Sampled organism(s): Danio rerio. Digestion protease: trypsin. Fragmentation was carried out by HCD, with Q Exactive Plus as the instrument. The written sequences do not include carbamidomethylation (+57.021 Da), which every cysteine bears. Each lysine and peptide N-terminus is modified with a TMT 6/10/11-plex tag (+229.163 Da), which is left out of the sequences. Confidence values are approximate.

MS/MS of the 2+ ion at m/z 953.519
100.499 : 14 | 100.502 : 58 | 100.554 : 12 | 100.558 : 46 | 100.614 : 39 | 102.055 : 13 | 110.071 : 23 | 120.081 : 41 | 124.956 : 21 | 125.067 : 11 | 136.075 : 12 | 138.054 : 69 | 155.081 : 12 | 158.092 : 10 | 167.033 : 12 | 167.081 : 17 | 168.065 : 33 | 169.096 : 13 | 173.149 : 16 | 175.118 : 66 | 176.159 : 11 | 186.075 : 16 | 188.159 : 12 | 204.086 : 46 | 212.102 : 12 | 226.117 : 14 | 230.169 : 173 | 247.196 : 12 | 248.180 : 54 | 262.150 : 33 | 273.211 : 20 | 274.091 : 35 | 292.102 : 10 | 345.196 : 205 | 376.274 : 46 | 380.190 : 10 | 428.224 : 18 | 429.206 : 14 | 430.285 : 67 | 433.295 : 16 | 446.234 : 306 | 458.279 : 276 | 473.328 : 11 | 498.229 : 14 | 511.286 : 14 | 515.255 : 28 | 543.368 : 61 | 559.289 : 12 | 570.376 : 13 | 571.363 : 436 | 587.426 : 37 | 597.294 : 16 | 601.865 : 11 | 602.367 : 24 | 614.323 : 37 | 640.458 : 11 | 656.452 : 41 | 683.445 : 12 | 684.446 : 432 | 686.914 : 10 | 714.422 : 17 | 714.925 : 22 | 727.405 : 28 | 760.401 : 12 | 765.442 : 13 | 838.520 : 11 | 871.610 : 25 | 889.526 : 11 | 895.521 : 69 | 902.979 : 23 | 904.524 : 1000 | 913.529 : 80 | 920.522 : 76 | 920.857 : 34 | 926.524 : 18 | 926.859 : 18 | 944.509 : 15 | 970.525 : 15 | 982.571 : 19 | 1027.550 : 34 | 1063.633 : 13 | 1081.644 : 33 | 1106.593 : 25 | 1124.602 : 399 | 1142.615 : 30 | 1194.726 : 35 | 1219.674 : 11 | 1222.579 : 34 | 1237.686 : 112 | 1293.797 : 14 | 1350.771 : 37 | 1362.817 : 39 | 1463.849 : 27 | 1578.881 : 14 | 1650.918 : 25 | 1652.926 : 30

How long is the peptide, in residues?
Its length is 16 residues.

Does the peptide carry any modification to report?
Yep: phosphorylation on S12.

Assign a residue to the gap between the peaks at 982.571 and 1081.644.
Between the peaks lies a gap of 99.073, matching valine (V), for which the residue mass is 99.068.

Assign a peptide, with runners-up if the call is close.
{"DLILPGGSVIVS[Phospho]PSSR": "confident, 99%"}

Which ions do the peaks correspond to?
internal PG 155.081
y1-17 158.092
y1 175.118
internal PGG 212.102
whole tag 230.169
y2 262.150
b1 345.196
y4-18 428.224
y4-17 429.206
a2 430.285
y4 446.234
b2 458.279
internal PGGSVI 511.286
y5-98 515.255
a3 543.368
b3 571.363
y6-98 614.323
a4 656.452
b4 684.446
y7-98 727.405
b6 838.520
precursor-98^2 904.524
precursor-18^2 944.509
y10-98 970.525
b8 982.571
y11-98 1027.550
b9-18 1063.633
b9 1081.644
y12-98 1124.602
b10 1194.726
y12 1222.579
y13-98 1237.686
b11 1293.797
y14-98 1350.771
b12-98 1362.817
y15-98 1463.849

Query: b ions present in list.
b1, b2, b3, b4, b6, b8, b9, b10 and b11.

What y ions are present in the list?
y1, y2, y4 and y12.